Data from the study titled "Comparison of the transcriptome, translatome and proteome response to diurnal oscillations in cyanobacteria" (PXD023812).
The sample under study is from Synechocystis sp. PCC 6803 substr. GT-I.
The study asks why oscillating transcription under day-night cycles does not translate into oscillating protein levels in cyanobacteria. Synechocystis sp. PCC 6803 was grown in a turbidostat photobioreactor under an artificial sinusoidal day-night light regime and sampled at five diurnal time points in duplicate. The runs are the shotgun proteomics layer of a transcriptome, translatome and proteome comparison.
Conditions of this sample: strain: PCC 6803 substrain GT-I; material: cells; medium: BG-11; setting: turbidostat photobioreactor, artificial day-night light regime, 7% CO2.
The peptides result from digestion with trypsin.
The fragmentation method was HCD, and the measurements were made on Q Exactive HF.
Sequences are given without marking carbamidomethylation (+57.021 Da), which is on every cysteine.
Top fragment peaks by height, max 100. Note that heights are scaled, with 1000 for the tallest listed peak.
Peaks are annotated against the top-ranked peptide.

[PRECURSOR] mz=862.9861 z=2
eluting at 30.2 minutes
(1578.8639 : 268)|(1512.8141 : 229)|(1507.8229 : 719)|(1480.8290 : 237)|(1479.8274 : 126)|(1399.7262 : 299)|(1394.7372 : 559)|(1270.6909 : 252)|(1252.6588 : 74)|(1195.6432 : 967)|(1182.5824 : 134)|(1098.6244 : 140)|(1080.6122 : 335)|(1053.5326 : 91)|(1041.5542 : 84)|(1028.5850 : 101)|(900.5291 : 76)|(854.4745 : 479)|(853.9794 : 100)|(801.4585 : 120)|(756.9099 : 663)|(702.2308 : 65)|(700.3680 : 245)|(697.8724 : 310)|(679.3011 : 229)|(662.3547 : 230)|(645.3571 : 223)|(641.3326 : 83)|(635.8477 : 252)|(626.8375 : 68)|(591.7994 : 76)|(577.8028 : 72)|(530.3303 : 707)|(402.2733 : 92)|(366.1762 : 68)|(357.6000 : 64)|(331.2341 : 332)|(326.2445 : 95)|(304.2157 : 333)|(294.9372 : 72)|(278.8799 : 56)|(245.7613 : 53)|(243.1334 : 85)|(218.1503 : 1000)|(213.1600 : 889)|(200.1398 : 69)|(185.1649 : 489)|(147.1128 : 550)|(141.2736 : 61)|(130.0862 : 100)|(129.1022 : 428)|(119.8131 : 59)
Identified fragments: y1 +K 147.1128 | y2 +A 218.1503 | y3 +I 331.2341 | y4 +A 402.2733 | y6 +GA 530.3303 | y7 +N[+0.9840] 645.3571 | y8 +R 801.4585 | y9 +V 900.5291 | y10 +Q 1028.5850 | y12 +NQ 1270.6909 | y12^2+ 635.8477 | y13 +E 1399.7262 | y13^2+ 700.3680 | y14 +I 1512.8141 | y14^2+ 756.9099 | b2 +IV 213.1600 | b3 +I 326.2445 | b9 1080.6122 | b10 +N[+0.9840] 1195.6432 | b11 +G 1252.6588 | b11^2+ 626.8375 | b12^2+ +A 662.3547 | b13 +A 1394.7372 | b13^2+ 697.8724 | b14 +I 1507.8229 | b15 +A 1578.8639 | y1-H2O 129.1022 | y1-NH3 130.0862 | y2-H2O 200.1398 | a2 185.1649 | a14 1479.8274 | p-H2O^2+ 853.9794 | p-NH3^2+ 854.4745 | IE internal 243.1334
Potential peptides:
* IVIENQQVRN[+0.9840]GAAIAK 99%
Modified residues: deamidation on N10; Calculated mass: 1723.9581 Da; Precursor mass error: -0.3 ppm; Intensity explained: 85%; Source protein: Uncharacterized protein sll0103 (sll0103, Q55874); Position in protein: 90-105; Organism: Synechocystis sp.; Observed mass: 1723.958 Da; Order not shown by the fragments: I1-V2, N5-Q6